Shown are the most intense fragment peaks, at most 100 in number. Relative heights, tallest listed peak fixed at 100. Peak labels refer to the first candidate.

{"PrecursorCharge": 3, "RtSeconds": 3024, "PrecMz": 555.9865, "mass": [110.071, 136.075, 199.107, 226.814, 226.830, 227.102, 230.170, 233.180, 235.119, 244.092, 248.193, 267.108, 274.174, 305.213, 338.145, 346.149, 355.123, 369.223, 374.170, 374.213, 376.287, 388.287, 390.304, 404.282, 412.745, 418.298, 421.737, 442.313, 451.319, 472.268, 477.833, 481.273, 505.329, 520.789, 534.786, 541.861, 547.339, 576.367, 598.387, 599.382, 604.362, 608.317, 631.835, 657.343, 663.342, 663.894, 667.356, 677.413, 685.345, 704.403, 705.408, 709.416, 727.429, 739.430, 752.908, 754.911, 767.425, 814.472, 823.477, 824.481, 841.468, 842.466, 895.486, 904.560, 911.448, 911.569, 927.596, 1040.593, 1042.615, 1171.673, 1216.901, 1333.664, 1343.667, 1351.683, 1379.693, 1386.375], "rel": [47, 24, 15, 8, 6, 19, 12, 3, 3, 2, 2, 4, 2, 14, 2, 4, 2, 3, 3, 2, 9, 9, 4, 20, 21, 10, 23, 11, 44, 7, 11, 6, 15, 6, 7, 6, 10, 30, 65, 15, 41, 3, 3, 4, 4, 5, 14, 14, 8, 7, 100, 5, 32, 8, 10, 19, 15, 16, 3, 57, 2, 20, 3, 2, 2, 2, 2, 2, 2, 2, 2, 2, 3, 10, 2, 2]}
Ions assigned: b4 = 705.408, y2 = 598.387, y4 = 824.481, Imm-H = 110.071, y1 = 451.319, y3 = 727.429, b3 = 576.367, b5++ = 421.737, y4++ = 412.745, b1 = 404.282, b5 = 842.466, internal-PE = 227.102, a5 = 814.472, b2 = 505.329, internal-PE-CO = 199.107, intact tag = 305.213, a4 = 677.413, a1 = 376.287, b7++ = 534.786, y5-H2O++ = 472.268, y5++ = 481.273, y3-H2O = 709.416, internal-EH = 267.108, b8++ = 608.317, y8++ = 631.835, internal-PEF = 374.170, internal-HP = 235.119, internal-AEH = 338.145
Leading candidate: [+304.2071]-VTAEHPEFK[+304.2071]
ID confidence: 0.99
Lower-ranked matches: none close
PTMs: a TMTpro tag on the N-terminus and a TMTpro tag on K9; Calculated monoisotopic mass: 1664.9383 Da; Matched intensity: 65%; Bonds covered: 8 of 8; Protein: STAS/SEC14 domain-containing protein (Bd0310, Q6MQZ1); Protein positions: 24-32; Protein's organism: Bdellovibrio bacteriovorus; Observed mass: 1664.938 Da; Stretches of unproven order: none

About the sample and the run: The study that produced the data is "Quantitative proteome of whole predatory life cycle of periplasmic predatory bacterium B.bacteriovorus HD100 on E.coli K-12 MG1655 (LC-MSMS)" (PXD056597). The sample is from Bdellovibrio bacteriovorus HD100. The sample: strain: HD100 and K-12 MG1655; material: cell pellet; genotype: wild type; medium: Ca/HEPES buffer. Proteins were cut into peptides with trypsin. Instrument for these spectra: Orbitrap Fusion Lumos.